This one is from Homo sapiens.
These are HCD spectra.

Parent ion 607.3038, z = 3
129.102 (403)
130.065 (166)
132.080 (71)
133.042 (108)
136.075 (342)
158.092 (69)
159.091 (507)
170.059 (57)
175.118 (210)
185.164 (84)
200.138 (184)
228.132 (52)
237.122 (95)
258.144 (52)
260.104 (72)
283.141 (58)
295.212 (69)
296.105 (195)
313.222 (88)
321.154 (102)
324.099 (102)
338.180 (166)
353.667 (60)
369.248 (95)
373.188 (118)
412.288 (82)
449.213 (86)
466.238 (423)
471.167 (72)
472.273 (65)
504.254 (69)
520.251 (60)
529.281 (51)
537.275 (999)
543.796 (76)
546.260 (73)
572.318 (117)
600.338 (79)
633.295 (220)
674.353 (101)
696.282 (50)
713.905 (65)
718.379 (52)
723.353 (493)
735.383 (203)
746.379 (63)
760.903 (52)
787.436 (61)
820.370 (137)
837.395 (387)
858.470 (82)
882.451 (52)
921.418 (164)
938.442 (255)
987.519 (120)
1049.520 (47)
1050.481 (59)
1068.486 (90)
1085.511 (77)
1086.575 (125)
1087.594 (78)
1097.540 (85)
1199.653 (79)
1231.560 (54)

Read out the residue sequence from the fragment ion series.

With a charge of 3+, the precursor at m/z 607.3038 amounts to 1818.890 Da as a neutral molecule.

With water plus a proton (19.018) as the starting point, the y ladder from the C-terminus reads:
y1 175.118: +156.100 = R
y2 338.180: +163.062 = Y
y3 466.238: +128.058 = Q
y4 537.275: +71.037 = A
y5 723.353: +186.078 = W
y6 837.395: +114.042 = N
y7 938.442: +101.047 = T
y8 1085.511: +147.069 = F
From the final y ion to the whole peptide (MH+): 734.39 = a stretch that the mass alone does not identify

Series: b; read from: N-terminus; start: a proton (1.007):
b2 200.138: +199.131 = possibly A + K (order not shown)
b3 313.222: +113.084 = L/I
b4 412.288: +99.066 = V
b5 572.318: +160.030 = C(+57.02)
b6 735.383: +163.065 = Y
b7 882.451: +147.068 = F
b9 1097.540: +215.089 = possibly N + T, or Q + S (order not shown)

Together the steps give [gap 199.131]LVC(cam)YFTNWAQYR, with each open stretch written as its mass. L stands for leucine or isoleucine, which have the same mass.

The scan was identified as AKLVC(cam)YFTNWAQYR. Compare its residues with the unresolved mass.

- AK: calculated 199.132, observed 199.131
Whole peptide: calculated 1818.888 Da, measured 1818.890.

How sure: 0.98
Peaks accounted for:
133.042	imm C(cam)
136.075	imm Y
158.092	y(1)-NH3
159.091	imm W
175.118	y(1)
200.138	b(2)
260.104	int VC(cam)
295.212	b(3)-H2O
296.105	int C(cam)Y-CO
313.222	b(3)
321.154	y(2)-NH3
324.099	int C(cam)Y
338.180	y(2)
353.667	y(5)-NH3++
373.188	int LVC(cam)
412.288	b(4)
449.213	y(3)-NH3
466.238	y(3)
471.167	int C(cam)YF
520.251	y(4)-NH3
537.275	y(4)
572.318	b(5)
723.353	y(5)
735.383	b(6)
820.370	y(6)-NH3
837.395	y(6)
882.451	b(7)
921.418	y(7)-NH3
938.442	y(7)
1068.486	y(8)-NH3
1085.511	y(8)
1097.540	b(9)